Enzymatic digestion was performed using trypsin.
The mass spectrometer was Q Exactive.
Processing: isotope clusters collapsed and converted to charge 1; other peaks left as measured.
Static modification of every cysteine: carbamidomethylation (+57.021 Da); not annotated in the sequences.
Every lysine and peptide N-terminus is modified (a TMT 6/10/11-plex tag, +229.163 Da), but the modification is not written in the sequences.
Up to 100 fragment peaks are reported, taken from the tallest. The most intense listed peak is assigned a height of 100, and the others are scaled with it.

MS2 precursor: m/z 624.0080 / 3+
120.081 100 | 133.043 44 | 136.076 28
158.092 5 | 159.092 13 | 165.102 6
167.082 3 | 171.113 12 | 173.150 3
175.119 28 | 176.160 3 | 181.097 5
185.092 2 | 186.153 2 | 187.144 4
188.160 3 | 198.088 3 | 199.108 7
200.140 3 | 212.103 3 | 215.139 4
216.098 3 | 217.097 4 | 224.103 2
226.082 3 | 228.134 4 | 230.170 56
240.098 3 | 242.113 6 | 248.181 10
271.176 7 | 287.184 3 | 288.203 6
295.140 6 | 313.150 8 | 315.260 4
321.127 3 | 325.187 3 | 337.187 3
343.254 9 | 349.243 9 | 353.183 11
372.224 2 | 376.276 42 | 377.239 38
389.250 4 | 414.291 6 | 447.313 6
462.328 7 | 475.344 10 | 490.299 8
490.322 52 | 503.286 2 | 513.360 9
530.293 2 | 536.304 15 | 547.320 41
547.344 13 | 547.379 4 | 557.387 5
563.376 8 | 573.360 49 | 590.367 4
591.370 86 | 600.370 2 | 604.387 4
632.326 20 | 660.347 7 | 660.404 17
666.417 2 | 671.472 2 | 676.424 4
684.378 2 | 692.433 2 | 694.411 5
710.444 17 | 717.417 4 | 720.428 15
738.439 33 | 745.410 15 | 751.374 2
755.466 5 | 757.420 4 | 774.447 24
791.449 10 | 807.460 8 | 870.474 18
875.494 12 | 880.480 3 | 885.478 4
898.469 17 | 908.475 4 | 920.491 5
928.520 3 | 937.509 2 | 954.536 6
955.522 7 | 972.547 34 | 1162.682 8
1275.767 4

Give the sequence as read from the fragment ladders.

Charge 3+ and m/z 624.0080 put the neutral mass of the precursor at 1869.002 Da.

y series from the C-terminal end, starting value H2O + H+ (19.018):
y1 175.119: +156.101 = R
y2 288.203: +113.084 = L/I
y3 389.250: +101.047 = T
y4 490.299: +101.049 = T
y5 547.320: +57.021 = G
y6 660.404: +113.084 = L/I
y7 774.447: +114.043 = N
y8 875.494: +101.047 = T
y9 972.547: +97.053 = P
Remaining mass between the last y ion and MH+: 897.46 = an open gap

b ions read from the N-terminal end; the starting point is a proton (1.007):
b1 377.239: +376.232 = F with the terminal +229.16
b2 490.322: +113.083 = L/I
b3 591.370: +101.048 = T
b4 738.439: +147.069 = F
b5 898.469: +160.030 = C(+57.02)

Peptide matched to the spectrum: FLTFCPTNLGTTIR, computed mass 1869.002 Da. Caveat: nothing in these steps tells L from I.

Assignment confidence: confident
Annotation: 120.081 (imm F), 133.043 (imm C(cam)), 158.092 (y1-NH3), 171.113 (internal-LG), 175.119 (y1), 181.097 (internal-PT-H2O), 187.144 (internal-LT-CO), 198.088 (internal-TN-H2O), 199.108 (internal-PT), 200.140 (internal-NL-CO), 215.139 (internal-LT), 216.098 (internal-TN), 228.134 (internal-NL), 230.170 (tag ion), 271.176 (y2-NH3), 288.203 (y2), 295.140 (internal-PTN-H2O), 313.150 (internal-PTN), 349.243 (a1), 372.224 (y3-NH3), 377.239 (b1), 389.250 (y3), 462.328 (a2), 490.299 (y4), 490.322 (b2), 530.293 (y5-NH3), 547.320 (y5), 563.376 (a3), 573.360 (b3-H2O), 591.370 (b3), 660.404 (y6), 710.444 (a4), 720.428 (b4-H2O), 738.439 (b4), 757.420 (y7-NH3), 774.447 (y7), 870.474 (a5), 875.494 (y8), 898.469 (b5), 954.536 (y9-H2O), 955.522 (y9-NH3), 972.547 (y9)